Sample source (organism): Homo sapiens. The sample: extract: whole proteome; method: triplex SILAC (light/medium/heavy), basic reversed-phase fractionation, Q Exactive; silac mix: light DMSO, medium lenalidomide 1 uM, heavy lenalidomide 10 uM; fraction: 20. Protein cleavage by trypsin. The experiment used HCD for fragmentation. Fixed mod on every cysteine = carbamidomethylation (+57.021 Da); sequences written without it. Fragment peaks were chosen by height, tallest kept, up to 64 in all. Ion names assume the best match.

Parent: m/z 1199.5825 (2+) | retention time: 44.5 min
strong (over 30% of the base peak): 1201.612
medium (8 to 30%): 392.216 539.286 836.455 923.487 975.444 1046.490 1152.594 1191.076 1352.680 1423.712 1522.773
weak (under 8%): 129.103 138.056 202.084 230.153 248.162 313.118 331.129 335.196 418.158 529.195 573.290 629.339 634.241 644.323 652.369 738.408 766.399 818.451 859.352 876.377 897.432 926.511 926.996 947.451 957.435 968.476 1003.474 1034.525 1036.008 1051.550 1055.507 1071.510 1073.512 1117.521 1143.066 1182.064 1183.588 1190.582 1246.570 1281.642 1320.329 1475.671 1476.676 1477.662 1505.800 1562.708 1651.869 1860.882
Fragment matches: y2 248.162 | y3 335.196 | y4 392.216 | y5 539.286 | y6 652.369 | y8 836.455 | y9 923.487 | y10 1051.550 | y11 1152.594 | y12 1281.642 | y13 1352.680 | y14 1423.712 | y15 1522.773 | y20^2+ 1034.525 | b2 202.084 | b3 331.129 | b4 418.158 | b6 634.241 | b8 876.377 | b9 975.444 | b10 1046.490 | b11 1117.521 | b12 1246.570 | b14 1475.671 | b15 1562.708 | y1-H2O 129.103 | y2-H2O 230.153 | y8-H2O 818.451 | b3-H2O 313.118 | b5-H2O 529.195 | b8-NH3 859.352 | b9-H2O 957.435 | a9 947.451 | prec-H2O^2+ 1190.582 | prec-NH3^2+ 1191.076 | b14 iso1 1476.676
Sequence: NSESESNKVAAETQSPSLFGSTK
Estimated confidence: confident
PTMs: none
Formula: C99H160N28O41
Calculated monoisotopic mass: 2397.1296 Da
Mass error: +8.7 ppm
Matched intensity: 54%
Neutral mass: 2397.150 Da
Stretches of unproven order: N1-S2, E5-S6, N7-K8, P16-S17, T22-K23